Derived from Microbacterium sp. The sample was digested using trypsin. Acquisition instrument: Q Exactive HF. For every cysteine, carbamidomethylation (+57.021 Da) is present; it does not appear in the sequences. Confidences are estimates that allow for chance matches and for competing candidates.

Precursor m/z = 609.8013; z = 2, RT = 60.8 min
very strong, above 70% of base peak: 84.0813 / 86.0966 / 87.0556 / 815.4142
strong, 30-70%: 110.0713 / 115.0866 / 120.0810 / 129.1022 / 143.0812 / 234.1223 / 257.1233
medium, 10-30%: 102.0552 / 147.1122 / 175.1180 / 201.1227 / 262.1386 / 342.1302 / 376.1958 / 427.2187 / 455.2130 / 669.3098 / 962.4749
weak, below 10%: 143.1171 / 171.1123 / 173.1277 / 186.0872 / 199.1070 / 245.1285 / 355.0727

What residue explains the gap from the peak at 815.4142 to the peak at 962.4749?
The gap equals 147.0607 and corresponds to phenylalanine (F), which has a residue mass of 147.0684.

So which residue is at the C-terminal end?
Lysine [K].

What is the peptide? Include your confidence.
AANFPEDLVDK [almost certain, 99%]

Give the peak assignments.
y7 at 815.4142, immonium L/I at 86.0966, immonium K-17 at 84.0813, immonium N at 87.0556, y1-18 at 129.1022, b3 at 257.1233, b2 at 143.0812, immonium F at 120.0810, a2 at 115.0866, internal-PEDLVD at 669.3098, y1 at 147.1122, internal-PED at 342.1302, internal-PEDL at 455.2130, y8 at 962.4749, immonium E at 102.0552, y2 at 262.1386, internal-FP at 245.1285, internal-AN at 186.0872

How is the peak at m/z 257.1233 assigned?
The ion at m/z 257.1233 is b3, corresponding to the first 3 residues (AAN), charge 1+.

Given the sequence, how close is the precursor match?
Compared with the calculated m/z (609.8037), the error amounts to -3.9 ppm.

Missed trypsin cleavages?
None present.

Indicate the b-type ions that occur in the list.
b2 and b3.